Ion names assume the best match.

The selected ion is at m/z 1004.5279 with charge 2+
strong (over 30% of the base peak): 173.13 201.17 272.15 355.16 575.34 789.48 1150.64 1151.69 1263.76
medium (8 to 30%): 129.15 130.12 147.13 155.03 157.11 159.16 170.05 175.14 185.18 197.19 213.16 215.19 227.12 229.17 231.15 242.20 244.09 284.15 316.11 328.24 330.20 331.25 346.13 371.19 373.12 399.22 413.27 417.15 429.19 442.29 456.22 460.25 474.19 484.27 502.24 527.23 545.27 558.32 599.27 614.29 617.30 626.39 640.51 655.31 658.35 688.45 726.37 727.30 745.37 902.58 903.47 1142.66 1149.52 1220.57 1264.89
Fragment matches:
y1: 147.13
y3: 331.25
y4: 460.25
y5: 575.34
y6: 688.45
y7: 789.48
y8: 902.58
y10: 1150.64
y11: 1263.76
b2: 201.17
b3: 272.15
b4: 373.12
b5: 502.24
b6: 617.30
b7: 745.37
y1-18: 129.15
y1-17: 130.12
y2-18: 242.20
y4-18: 442.29
y5-17: 558.32
b4-18: 355.16
b5-18: 484.27
b6-18: 599.27
b7-18: 727.30
a2: 173.13
a5: 474.19
y8 M+1: 903.47
y10 M+1: 1151.69
y11 M+1: 1264.89
Putative IDs: {"SLATEDQIFTITLDEALK": "firm, 99%"}
Modified residues: none
Calculated mass: 2007.0412 Da
Matched intensity: 62%
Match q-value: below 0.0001
From protein: DNA topoisomerase 1 (topA, A0R5D9)
Residues: 818-835
Taxon: Mycolicibacterium smegmatis
Observed mass: 2007.041 Da
Order taken from the database: S1-L2, F9-T10, A16-L17

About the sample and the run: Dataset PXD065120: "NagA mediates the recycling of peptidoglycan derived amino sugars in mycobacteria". The sample was prepared from Mycolicibacterium smegmatis. Sample details: material: whole cells; medium: Middlebrook 7H9; time: mid-exponential phase (OD600 0.8); genotype: nagA deletion mutant. The proteins were cleaved with trypsin. MS used: Orbitrap Fusion. The fragment scans are low resolution (about ±0.5 m/z).